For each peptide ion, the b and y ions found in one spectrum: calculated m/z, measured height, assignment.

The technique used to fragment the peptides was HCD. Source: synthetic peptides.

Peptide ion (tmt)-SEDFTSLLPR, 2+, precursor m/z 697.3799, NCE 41
[175.119, 35] "y1+"
[272.172, 54] "y2+"
[317.202, 18] "b1+"
[385.256, 13] "y3+"
[446.245, 19] "b2+"
[498.340, 8] "y4+"
[561.272, 100] "b3+"
[585.372, 11] "y5+"
[686.420, 11] "y6+"
[708.340, 33] "b4+"
[809.388, 31] "b5+"
[833.488, 70] "y7+"
[896.420, 88] "b6+"
[948.515, 18] "y8+"
[1009.504, 34] "b7+"
[1077.557, 10] "y9+"
[1122.588, 9] "b8+"

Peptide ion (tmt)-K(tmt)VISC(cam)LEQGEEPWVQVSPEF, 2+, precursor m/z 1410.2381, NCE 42
[166.086, 9] "y1+"
[295.129, 5] "y2+"
[392.182, 31] "y3+"
[479.214, 9] "y4+"
[587.428, 100] "b1+"
[686.497, 61] "b2+"
[799.581, 35] "b3+"
[801.950, 29] "b10++"
[866.471, 13] "b11++"
[886.613, 19] "b4+"
[914.998, 3] "b12++"
[1046.643, 19] "b5+"
[1159.727, 13] "b6+"
[1288.770, 24] "b7+"
[1416.828, 7] "b8+"
[1473.850, 4] "b9+"
[1602.893, 4] "b10+"
[1731.935, 2] "b11+"

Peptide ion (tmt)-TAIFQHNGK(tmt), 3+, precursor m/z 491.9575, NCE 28
[331.218, 2] "b1+"
[342.703, 74] "y4++"
[376.276, 8] "y1+"
[402.255, 10] "b2+"
[406.732, 3] "y5++"
[433.297, 71] "y2+"
[464.266, 47] "b6++"
[480.267, 11] "y6++"
[515.339, 52] "b3+"
[521.288, 45] "b7++"
[536.809, 1] "y7++"
[547.340, 100] "y3+"
[549.798, 4] "b8++"
[662.407, 31] "b4+"
[684.399, 22] "y4+"
[790.466, 53] "b5+"
[812.458, 1] "y5+"

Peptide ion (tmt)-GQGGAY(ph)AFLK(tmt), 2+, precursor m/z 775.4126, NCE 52
[287.192, 100] "b1+"
[376.276, 70] "y1+"
[415.250, 59] "b2+"
[472.272, 37] "b3+"
[489.360, 25] "y2+"
[529.293, 82] "b4+"
[600.330, 80] "b5+"
[636.428, 8] "y3+"
[707.465, 3] "y4+"
[843.360, 15] "b6+"
[914.397, 4] "b7+"